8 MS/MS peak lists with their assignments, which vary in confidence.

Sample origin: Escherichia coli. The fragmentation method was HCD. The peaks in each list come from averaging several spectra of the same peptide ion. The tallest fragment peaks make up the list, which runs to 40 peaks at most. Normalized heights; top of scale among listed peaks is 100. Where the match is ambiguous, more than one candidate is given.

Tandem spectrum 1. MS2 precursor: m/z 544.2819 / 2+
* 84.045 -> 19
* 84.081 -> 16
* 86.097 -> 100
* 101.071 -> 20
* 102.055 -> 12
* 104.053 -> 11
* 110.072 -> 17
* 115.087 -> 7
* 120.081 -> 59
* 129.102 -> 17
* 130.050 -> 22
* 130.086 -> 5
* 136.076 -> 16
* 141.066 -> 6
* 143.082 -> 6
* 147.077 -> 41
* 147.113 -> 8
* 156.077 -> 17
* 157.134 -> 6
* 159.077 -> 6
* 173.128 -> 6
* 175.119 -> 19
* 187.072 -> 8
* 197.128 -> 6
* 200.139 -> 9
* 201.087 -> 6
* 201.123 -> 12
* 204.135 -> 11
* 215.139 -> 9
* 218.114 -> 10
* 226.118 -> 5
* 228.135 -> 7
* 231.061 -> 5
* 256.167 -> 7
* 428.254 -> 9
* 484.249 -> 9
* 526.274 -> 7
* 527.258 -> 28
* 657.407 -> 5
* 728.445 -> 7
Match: AALANMVQAAQ - good, 90%
Fragment matches:
* 84.045 -> 19 [immonium Q-17]
* 84.081 -> 16 [unassigned]
* 86.097 -> 100 [immonium L/I]
* 101.071 -> 20 [immonium Q]
* 102.055 -> 12 [unassigned]
* 104.053 -> 11 [immonium M]
* 110.072 -> 17 [unassigned]
* 115.087 -> 7 [a2]
* 120.081 -> 59 [unassigned]
* 129.102 -> 17 [unassigned]
* 130.050 -> 22 [y1-17]
* 130.086 -> 5 [unassigned]
* 136.076 -> 16 [unassigned]
* 141.066 -> 6 [unassigned]
* 143.082 -> 6 [b2]
* 147.077 -> 41 [y1]
* 147.113 -> 8 [unassigned]
* 156.077 -> 17 [unassigned]
* 157.134 -> 6 [unassigned]
* 159.077 -> 6 [unassigned]
* 173.128 -> 6 [unassigned]
* 175.119 -> 19 [unassigned]
* 187.072 -> 8 [unassigned]
* 197.128 -> 6 [unassigned]
* 200.139 -> 9 [unassigned]
* 201.087 -> 6 [y2-17]
* 201.123 -> 12 [unassigned]
* 204.135 -> 11 [unassigned]
* 215.139 -> 9 [unassigned]
* 218.114 -> 10 [y2]
* 226.118 -> 5 [unassigned]
* 228.135 -> 7 [unassigned]
* 231.061 -> 5 [unassigned]
* 256.167 -> 7 [b3]
* 428.254 -> 9 [unassigned]
* 484.249 -> 9 [unassigned]
* 526.274 -> 7 [unassigned]
* 527.258 -> 28 [unassigned]
* 657.407 -> 5 [unassigned]
* 728.445 -> 7 [unassigned]

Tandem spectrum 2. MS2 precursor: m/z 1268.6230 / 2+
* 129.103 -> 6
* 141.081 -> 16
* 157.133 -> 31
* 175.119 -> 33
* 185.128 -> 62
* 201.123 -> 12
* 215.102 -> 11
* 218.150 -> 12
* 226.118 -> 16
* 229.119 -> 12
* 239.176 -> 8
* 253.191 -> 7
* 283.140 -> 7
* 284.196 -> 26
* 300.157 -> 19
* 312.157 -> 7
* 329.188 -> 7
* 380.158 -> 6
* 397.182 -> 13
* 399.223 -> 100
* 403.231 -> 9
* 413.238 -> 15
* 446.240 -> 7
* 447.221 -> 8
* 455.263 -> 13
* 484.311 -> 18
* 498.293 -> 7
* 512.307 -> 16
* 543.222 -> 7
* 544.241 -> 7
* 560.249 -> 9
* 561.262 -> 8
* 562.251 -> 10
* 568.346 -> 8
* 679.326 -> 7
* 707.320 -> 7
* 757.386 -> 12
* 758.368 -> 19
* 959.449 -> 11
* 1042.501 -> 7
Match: ALVDIVPQGNYFLM[+15.9949]GGSPVDNN[+0.9840]AK - fair, 70%; alternatively ALVDIVPQGNYFLM[+15.9949]GGSPVDN[+0.9840]NAK - speculative, 15%
The site of the modification is ambiguous.
Fragment matches for the leading candidate:
* 129.103 -> 6 [y1-18]
* 141.081 -> 16 [unassigned]
* 157.133 -> 31 [a2]
* 175.119 -> 33 [unassigned]
* 185.128 -> 62 [b2]
* 201.123 -> 12 [y2-17]
* 215.102 -> 11 [internal VD]
* 218.150 -> 12 [y2]
* 226.118 -> 16 [internal PQ]
* 229.119 -> 12 [internal DI]
* 239.176 -> 8 [unassigned]
* 253.191 -> 7 [unassigned]
* 283.140 -> 7 [internal PQG]
* 284.196 -> 26 [b3]
* 300.157 -> 19 [unassigned]
* 312.157 -> 7 [internal PVD]
* 329.188 -> 7 [unassigned]
* 380.158 -> 6 [unassigned]
* 397.182 -> 13 [internal PQGN]
* 399.223 -> 100 [b4]
* 403.231 -> 9 [unassigned]
* 413.238 -> 15 [unassigned]
* 446.240 -> 7 [unassigned]
* 447.221 -> 8 [y4]
* 455.263 -> 13 [unassigned]
* 484.311 -> 18 [a5]
* 498.293 -> 7 [unassigned]
* 512.307 -> 16 [b5]
* 543.222 -> 7 [unassigned]
* 544.241 -> 7 [y5-18]
* 560.249 -> 9 [internal PQGNY]
* 561.262 -> 8 [unassigned]
* 562.251 -> 10 [y5]
* 568.346 -> 8 [unassigned]
* 679.326 -> 7 [unassigned]
* 707.320 -> 7 [internal PQGNYF]
* 757.386 -> 12 [unassigned]
* 758.368 -> 19 [y7]
* 959.449 -> 11 [y10]
* 1042.501 -> 7 [unassigned]

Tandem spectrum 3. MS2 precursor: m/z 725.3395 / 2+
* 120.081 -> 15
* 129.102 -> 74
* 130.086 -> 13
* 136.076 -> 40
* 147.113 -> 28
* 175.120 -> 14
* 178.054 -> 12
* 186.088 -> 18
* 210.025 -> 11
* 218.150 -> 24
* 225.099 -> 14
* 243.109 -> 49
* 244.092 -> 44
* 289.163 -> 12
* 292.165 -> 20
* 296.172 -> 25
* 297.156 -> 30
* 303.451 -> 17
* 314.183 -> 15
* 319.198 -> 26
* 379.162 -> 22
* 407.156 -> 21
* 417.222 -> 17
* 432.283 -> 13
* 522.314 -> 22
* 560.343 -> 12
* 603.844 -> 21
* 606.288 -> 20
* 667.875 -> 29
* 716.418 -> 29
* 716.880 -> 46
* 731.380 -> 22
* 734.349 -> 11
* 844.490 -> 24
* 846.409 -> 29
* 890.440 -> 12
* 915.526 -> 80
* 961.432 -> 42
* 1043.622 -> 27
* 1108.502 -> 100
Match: ANGVFDDTNVQNR - firm, 99%
Fragment matches:
* 120.081 -> 15 [immonium F]
* 129.102 -> 74 [unassigned]
* 130.086 -> 13 [unassigned]
* 136.076 -> 40 [unassigned]
* 147.113 -> 28 [unassigned]
* 175.120 -> 14 [y1]
* 178.054 -> 12 [unassigned]
* 186.088 -> 18 [b2]
* 210.025 -> 11 [unassigned]
* 218.150 -> 24 [unassigned]
* 225.099 -> 14 [b3-18]
* 243.109 -> 49 [b3]
* 244.092 -> 44 [unassigned]
* 289.163 -> 12 [y2]
* 292.165 -> 20 [unassigned]
* 296.172 -> 25 [unassigned]
* 297.156 -> 30 [unassigned]
* 303.451 -> 17 [unassigned]
* 314.183 -> 15 [unassigned]
* 319.198 -> 26 [unassigned]
* 379.162 -> 22 [unassigned]
* 407.156 -> 21 [unassigned]
* 417.222 -> 17 [y3]
* 432.283 -> 13 [unassigned]
* 522.314 -> 22 [unassigned]
* 560.343 -> 12 [unassigned]
* 603.844 -> 21 [unassigned]
* 606.288 -> 20 [unassigned]
* 667.875 -> 29 [unassigned]
* 716.418 -> 29 [unassigned]
* 716.880 -> 46 [unassigned]
* 731.380 -> 22 [y6]
* 734.349 -> 11 [unassigned]
* 844.490 -> 24 [unassigned]
* 846.409 -> 29 [y7]
* 890.440 -> 12 [unassigned]
* 915.526 -> 80 [unassigned]
* 961.432 -> 42 [y8]
* 1043.622 -> 27 [unassigned]
* 1108.502 -> 100 [y9]

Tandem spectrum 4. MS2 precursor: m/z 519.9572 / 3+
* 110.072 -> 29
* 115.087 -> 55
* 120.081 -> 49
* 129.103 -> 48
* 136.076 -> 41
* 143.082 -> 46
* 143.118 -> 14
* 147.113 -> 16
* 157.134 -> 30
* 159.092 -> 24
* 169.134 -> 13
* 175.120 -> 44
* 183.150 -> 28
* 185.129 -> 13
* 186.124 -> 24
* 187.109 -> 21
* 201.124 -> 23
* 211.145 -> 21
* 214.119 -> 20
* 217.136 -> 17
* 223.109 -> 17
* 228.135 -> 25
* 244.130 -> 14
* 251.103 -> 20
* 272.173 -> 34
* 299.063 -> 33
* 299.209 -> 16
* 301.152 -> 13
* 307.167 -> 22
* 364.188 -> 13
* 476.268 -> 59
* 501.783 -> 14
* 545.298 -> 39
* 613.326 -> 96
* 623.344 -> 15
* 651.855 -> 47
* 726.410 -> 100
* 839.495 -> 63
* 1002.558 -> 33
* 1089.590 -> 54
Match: AALGGVSYIIHGLMR - firm, 99%
Fragment matches:
* 110.072 -> 29 [immonium H]
* 115.087 -> 55 [a2]
* 120.081 -> 49 [unassigned]
* 129.103 -> 48 [unassigned]
* 136.076 -> 41 [immonium Y]
* 143.082 -> 46 [b2]
* 143.118 -> 14 [unassigned]
* 147.113 -> 16 [unassigned]
* 157.134 -> 30 [internal AL-28]
* 159.092 -> 24 [unassigned]
* 169.134 -> 13 [unassigned]
* 175.120 -> 44 [y1]
* 183.150 -> 28 [unassigned]
* 185.129 -> 13 [internal AL]
* 186.124 -> 24 [unassigned]
* 187.109 -> 21 [internal VS]
* 201.124 -> 23 [unassigned]
* 211.145 -> 21 [unassigned]
* 214.119 -> 20 [internal GGV]
* 217.136 -> 17 [unassigned]
* 223.109 -> 17 [internal SY-28]
* 228.135 -> 25 [internal LGG]
* 244.130 -> 14 [internal GVS]
* 251.103 -> 20 [internal SY]
* 272.173 -> 34 [unassigned]
* 299.063 -> 33 [unassigned]
* 299.209 -> 16 [unassigned]
* 301.152 -> 13 [internal GGVS]
* 307.167 -> 22 [y5^2]
* 364.188 -> 13 [internal SYI]
* 476.268 -> 59 [y4]
* 501.783 -> 14 [y8^2]
* 545.298 -> 39 [y9^2]
* 613.326 -> 96 [y5]
* 623.344 -> 15 [y11^2]
* 651.855 -> 47 [y12^2]
* 726.410 -> 100 [y6]
* 839.495 -> 63 [y7]
* 1002.558 -> 33 [y8]
* 1089.590 -> 54 [y9]

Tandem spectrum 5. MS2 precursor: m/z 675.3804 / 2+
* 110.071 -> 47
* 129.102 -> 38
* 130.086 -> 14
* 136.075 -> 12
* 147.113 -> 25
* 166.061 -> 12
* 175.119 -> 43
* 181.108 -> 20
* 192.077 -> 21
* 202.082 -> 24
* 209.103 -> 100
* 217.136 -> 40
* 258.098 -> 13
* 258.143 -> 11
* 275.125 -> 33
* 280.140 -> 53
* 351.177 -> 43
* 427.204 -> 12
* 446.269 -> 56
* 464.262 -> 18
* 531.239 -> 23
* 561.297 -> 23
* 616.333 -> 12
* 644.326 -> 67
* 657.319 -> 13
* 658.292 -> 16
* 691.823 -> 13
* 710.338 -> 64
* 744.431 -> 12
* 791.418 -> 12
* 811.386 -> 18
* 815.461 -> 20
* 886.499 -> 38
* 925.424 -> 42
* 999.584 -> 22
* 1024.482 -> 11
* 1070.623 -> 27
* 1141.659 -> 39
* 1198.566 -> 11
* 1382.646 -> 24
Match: AHAAIAAGQLAVEK - firm, 99%
Fragment matches:
* 110.071 -> 47 [immonium H]
* 129.102 -> 38 [y1-18]
* 130.086 -> 14 [y1-17]
* 136.075 -> 12 [unassigned]
* 147.113 -> 25 [y1]
* 166.061 -> 12 [unassigned]
* 175.119 -> 43 [unassigned]
* 181.108 -> 20 [a2]
* 192.077 -> 21 [unassigned]
* 202.082 -> 24 [unassigned]
* 209.103 -> 100 [b2]
* 217.136 -> 40 [unassigned]
* 258.098 -> 13 [unassigned]
* 258.143 -> 11 [y2-18]
* 275.125 -> 33 [unassigned]
* 280.140 -> 53 [b3]
* 351.177 -> 43 [b4]
* 427.204 -> 12 [unassigned]
* 446.269 -> 56 [unassigned]
* 464.262 -> 18 [b5]
* 531.239 -> 23 [unassigned]
* 561.297 -> 23 [unassigned]
* 616.333 -> 12 [unassigned]
* 644.326 -> 67 [unassigned]
* 657.319 -> 13 [unassigned]
* 658.292 -> 16 [unassigned]
* 691.823 -> 13 [unassigned]
* 710.338 -> 64 [unassigned]
* 744.431 -> 12 [y7]
* 791.418 -> 12 [b9]
* 811.386 -> 18 [unassigned]
* 815.461 -> 20 [y8]
* 886.499 -> 38 [y9]
* 925.424 -> 42 [unassigned]
* 999.584 -> 22 [y10]
* 1024.482 -> 11 [unassigned]
* 1070.623 -> 27 [y11]
* 1141.659 -> 39 [y12]
* 1198.566 -> 11 [unassigned]
* 1382.646 -> 24 [unassigned]

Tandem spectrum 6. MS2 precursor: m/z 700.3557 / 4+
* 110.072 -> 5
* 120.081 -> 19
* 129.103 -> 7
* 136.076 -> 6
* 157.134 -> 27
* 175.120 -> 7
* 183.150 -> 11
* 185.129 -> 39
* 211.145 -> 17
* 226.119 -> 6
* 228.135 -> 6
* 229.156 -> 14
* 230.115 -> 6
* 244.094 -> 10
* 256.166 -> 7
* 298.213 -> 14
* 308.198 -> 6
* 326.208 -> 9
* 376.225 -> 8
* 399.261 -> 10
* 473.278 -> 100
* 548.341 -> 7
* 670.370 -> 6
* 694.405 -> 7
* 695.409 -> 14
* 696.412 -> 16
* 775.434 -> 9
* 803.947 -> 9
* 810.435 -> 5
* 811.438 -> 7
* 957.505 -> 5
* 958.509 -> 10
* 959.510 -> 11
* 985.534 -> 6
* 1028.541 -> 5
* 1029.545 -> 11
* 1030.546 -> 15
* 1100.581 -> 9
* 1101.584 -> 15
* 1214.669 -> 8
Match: AGDVFDPQTNFGPLVSFPHRDNVLR - tentative, 60%
Fragment matches:
* 110.072 -> 5 [immonium H]
* 120.081 -> 19 [immonium F]
* 129.103 -> 7 [unassigned]
* 136.076 -> 6 [unassigned]
* 157.134 -> 27 [unassigned]
* 175.120 -> 7 [y1]
* 183.150 -> 11 [unassigned]
* 185.129 -> 39 [unassigned]
* 211.145 -> 17 [unassigned]
* 226.119 -> 6 [unassigned]
* 228.135 -> 6 [unassigned]
* 229.156 -> 14 [unassigned]
* 230.115 -> 6 [unassigned]
* 244.094 -> 10 [b3]
* 256.166 -> 7 [unassigned]
* 298.213 -> 14 [unassigned]
* 308.198 -> 6 [unassigned]
* 326.208 -> 9 [unassigned]
* 376.225 -> 8 [unassigned]
* 399.261 -> 10 [unassigned]
* 473.278 -> 100 [unassigned]
* 548.341 -> 7 [unassigned]
* 670.370 -> 6 [y11^2]
* 694.405 -> 7 [unassigned]
* 695.409 -> 14 [unassigned]
* 696.412 -> 16 [unassigned]
* 775.434 -> 9 [y13^2]
* 803.947 -> 9 [y14^2]
* 810.435 -> 5 [unassigned]
* 811.438 -> 7 [unassigned]
* 957.505 -> 5 [unassigned]
* 958.509 -> 10 [unassigned]
* 959.510 -> 11 [unassigned]
* 985.534 -> 6 [unassigned]
* 1028.541 -> 5 [unassigned]
* 1029.545 -> 11 [unassigned]
* 1030.546 -> 15 [unassigned]
* 1100.581 -> 9 [unassigned]
* 1101.584 -> 15 [unassigned]
* 1214.669 -> 8 [unassigned]

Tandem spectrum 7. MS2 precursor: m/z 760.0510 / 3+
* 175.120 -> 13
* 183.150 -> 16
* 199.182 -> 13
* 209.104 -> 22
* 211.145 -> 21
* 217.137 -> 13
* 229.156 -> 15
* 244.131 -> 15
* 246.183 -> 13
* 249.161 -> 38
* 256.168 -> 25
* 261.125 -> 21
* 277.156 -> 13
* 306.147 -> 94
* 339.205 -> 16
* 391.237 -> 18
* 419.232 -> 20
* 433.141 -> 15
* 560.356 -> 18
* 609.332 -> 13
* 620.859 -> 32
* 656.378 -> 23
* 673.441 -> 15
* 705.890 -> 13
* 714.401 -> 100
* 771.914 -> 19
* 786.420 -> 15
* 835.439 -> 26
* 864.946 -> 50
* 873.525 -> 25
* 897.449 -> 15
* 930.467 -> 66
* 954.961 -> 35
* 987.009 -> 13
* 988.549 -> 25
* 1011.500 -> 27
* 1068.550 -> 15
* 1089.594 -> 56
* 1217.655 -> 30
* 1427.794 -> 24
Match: AAYIMGEDPLQTDAELSAVRK - firm, 99%
Fragment matches:
* 175.120 -> 13 [unassigned]
* 183.150 -> 16 [internal PL-28]
* 199.182 -> 13 [unassigned]
* 209.104 -> 22 [unassigned]
* 211.145 -> 21 [internal PL]
* 217.137 -> 13 [unassigned]
* 229.156 -> 15 [unassigned]
* 244.131 -> 15 [unassigned]
* 246.183 -> 13 [unassigned]
* 249.161 -> 38 [internal YI-28]
* 256.168 -> 25 [unassigned]
* 261.125 -> 21 [unassigned]
* 277.156 -> 13 [internal YI]
* 306.147 -> 94 [b3]
* 339.205 -> 16 [internal PLQ]
* 391.237 -> 18 [a4]
* 419.232 -> 20 [b4]
* 433.141 -> 15 [internal MGED]
* 560.356 -> 18 [y5]
* 609.332 -> 13 [y11^2]
* 620.859 -> 32 [unassigned]
* 656.378 -> 23 [unassigned]
* 673.441 -> 15 [y6]
* 705.890 -> 13 [y13-17^2]
* 714.401 -> 100 [y13^2]
* 771.914 -> 19 [y14^2]
* 786.420 -> 15 [unassigned]
* 835.439 -> 26 [unassigned]
* 864.946 -> 50 [y16^2]
* 873.525 -> 25 [y8]
* 897.449 -> 15 [unassigned]
* 930.467 -> 66 [y17^2]
* 954.961 -> 35 [unassigned]
* 987.009 -> 13 [y18^2]
* 988.549 -> 25 [y9]
* 1011.500 -> 27 [unassigned]
* 1068.550 -> 15 [y19^2]
* 1089.594 -> 56 [y10]
* 1217.655 -> 30 [y11]
* 1427.794 -> 24 [y13]

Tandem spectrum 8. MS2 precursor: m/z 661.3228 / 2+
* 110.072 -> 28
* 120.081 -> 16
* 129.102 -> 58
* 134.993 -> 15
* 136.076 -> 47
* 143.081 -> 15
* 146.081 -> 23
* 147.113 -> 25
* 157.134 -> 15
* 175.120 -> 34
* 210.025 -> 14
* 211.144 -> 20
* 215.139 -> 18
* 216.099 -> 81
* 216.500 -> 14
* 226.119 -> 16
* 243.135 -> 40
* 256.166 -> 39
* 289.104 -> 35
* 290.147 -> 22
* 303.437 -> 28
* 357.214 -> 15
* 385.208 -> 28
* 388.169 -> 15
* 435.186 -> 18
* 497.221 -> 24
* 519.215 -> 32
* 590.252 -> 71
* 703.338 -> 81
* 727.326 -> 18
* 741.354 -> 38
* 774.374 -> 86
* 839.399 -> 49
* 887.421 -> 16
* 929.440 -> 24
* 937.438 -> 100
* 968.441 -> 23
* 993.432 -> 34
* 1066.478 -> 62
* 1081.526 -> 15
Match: AAIEYAIANDRD - firm, 99%
Fragment matches:
* 110.072 -> 28 [unassigned]
* 120.081 -> 16 [unassigned]
* 129.102 -> 58 [unassigned]
* 134.993 -> 15 [unassigned]
* 136.076 -> 47 [immonium Y]
* 143.081 -> 15 [b2]
* 146.081 -> 23 [unassigned]
* 147.113 -> 25 [unassigned]
* 157.134 -> 15 [unassigned]
* 175.120 -> 34 [unassigned]
* 210.025 -> 14 [unassigned]
* 211.144 -> 20 [unassigned]
* 215.139 -> 18 [internal IE-28]
* 216.099 -> 81 [unassigned]
* 216.500 -> 14 [unassigned]
* 226.119 -> 16 [unassigned]
* 243.135 -> 40 [internal IE]
* 256.166 -> 39 [b3]
* 289.104 -> 35 [unassigned]
* 290.147 -> 22 [y2]
* 303.437 -> 28 [unassigned]
* 357.214 -> 15 [a4]
* 385.208 -> 28 [b4]
* 388.169 -> 15 [unassigned]
* 435.186 -> 18 [unassigned]
* 497.221 -> 24 [unassigned]
* 519.215 -> 32 [y4]
* 590.252 -> 71 [y5]
* 703.338 -> 81 [y6]
* 727.326 -> 18 [unassigned]
* 741.354 -> 38 [unassigned]
* 774.374 -> 86 [y7]
* 839.399 -> 49 [unassigned]
* 887.421 -> 16 [unassigned]
* 929.440 -> 24 [unassigned]
* 937.438 -> 100 [y8]
* 968.441 -> 23 [unassigned]
* 993.432 -> 34 [unassigned]
* 1066.478 -> 62 [y9]
* 1081.526 -> 15 [unassigned]